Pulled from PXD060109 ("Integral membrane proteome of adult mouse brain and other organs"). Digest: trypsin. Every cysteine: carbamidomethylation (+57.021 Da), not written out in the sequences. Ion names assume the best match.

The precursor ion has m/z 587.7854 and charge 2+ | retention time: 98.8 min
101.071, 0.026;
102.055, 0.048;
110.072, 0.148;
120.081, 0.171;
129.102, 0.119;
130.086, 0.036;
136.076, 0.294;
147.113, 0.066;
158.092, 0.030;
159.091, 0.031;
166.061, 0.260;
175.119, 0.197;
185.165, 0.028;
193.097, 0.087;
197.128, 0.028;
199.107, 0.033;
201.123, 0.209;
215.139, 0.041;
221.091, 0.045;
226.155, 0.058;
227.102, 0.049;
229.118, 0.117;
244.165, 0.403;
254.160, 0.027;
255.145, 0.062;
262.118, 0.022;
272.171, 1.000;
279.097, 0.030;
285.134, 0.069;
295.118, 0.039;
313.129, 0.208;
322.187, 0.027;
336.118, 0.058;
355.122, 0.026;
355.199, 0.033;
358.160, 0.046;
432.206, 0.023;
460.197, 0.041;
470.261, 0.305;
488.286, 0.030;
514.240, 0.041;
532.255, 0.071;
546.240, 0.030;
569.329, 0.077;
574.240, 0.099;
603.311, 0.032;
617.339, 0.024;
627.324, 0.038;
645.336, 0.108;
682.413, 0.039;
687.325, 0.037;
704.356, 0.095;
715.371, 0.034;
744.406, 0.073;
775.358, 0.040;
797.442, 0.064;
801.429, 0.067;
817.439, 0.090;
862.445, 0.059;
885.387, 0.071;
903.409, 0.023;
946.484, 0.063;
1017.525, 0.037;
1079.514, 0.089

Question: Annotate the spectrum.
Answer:
ion	m/z
y1 +R	175.119
y2 +P	272.171
y6	715.371
y7 +F	862.445
b1 +(fo)-H	166.061
b2 +F	313.129
b3 +F	460.197
b4 +N	574.240
b5 +I	687.325
y1-NH3	158.092
y2-H2O	254.160
y2-NH3	255.145
b2-H2O	295.118
b7-H2O	885.387
a2	285.134
a3	432.206
internal IT-H2O	197.128
internal IT	215.139
internal FN	262.118
imm. H	110.072
imm. F	120.081

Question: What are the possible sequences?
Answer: (fo)-HFFNITDPR (prob. 85%); something unlisted (prob. 15%)

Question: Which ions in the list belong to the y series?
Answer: y1, y2, y6 and y7.